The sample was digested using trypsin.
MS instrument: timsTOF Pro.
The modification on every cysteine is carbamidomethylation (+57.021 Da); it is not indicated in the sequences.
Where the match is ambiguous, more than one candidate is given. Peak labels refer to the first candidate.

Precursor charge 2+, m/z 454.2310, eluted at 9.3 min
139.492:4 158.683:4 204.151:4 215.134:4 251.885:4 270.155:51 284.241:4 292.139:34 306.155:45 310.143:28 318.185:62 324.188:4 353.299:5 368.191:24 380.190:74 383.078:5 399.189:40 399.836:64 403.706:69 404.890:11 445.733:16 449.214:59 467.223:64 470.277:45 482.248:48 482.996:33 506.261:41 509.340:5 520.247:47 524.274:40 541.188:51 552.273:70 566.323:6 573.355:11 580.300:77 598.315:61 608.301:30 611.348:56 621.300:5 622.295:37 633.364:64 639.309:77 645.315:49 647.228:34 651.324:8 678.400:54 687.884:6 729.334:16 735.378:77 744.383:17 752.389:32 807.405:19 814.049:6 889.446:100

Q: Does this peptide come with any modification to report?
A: No.

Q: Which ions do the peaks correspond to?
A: 598.315 = y5, 735.378 = y6, 368.191 = y6++, 403.706 = y7++, 552.273 = b5, 639.309 = b6, 752.389 = b7, 580.300 = y5-H2O, 292.139 = b3-H2O, 621.300 = b6-H2O, 380.190 = HEL internal, 467.223 = HELS internal

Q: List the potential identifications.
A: TAHELSLH (99%)

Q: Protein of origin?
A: Pyruvate carboxylase (PDIGIT_LOCUS14674, A0A9W4UVI6), residues 67 to 74.